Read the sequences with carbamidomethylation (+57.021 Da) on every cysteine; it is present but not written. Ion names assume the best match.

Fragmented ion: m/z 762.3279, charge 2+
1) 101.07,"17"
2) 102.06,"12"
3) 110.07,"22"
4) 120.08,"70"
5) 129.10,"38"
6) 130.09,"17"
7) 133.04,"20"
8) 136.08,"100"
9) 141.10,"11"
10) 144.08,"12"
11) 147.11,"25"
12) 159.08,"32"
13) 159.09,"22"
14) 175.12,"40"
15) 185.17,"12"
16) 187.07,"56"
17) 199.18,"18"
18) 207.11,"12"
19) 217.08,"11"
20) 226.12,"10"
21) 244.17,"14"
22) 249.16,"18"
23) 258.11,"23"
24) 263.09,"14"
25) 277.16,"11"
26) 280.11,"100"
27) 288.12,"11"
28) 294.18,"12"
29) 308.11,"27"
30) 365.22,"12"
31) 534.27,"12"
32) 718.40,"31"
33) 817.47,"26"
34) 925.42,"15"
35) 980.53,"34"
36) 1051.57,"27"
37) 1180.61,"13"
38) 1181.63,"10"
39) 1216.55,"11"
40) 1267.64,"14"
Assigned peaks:
mz,ion
101.07,immonium Q
120.08,immonium F
129.10,y1-H2O
130.09,y1-NH3
133.04,a1
136.08,immonium Y
147.11,y1
159.09,immonium W
277.16,y2-NH3
280.11,a2
294.18,y2
308.11,b2
365.22,y3
925.42,y7
1216.55,y9
Rank 1: CFYQDWMQAFK, probability 0.99
PTMs: only the fixed ones; Molecular formula: C71H94N16O18S2; Taxon: Candida albicans; Measured neutral mass: 1522.641 Da; Order not fixed by the main ion series: C1-F2, Y3-Q4, D5-Q8
Further peaks fit a co-eluting peptide: DAASEAYVAILMDR, charge 2, m/z 762.87; its peaks: y1 175.12, b2 187.07, b3 258.11, y4 534.27, y6 718.40, y7 817.47, y8 980.53, y9 1051.57, y10 1180.61, y11 1267.64

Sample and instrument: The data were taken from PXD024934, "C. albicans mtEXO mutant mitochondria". The sample comes from Candida albicans. The sample: material: isolated mitochondria; extract: FASP trypsin digest. Proteolytic enzyme: trypsin. Acquisition: HCD on LTQ Orbitrap Elite.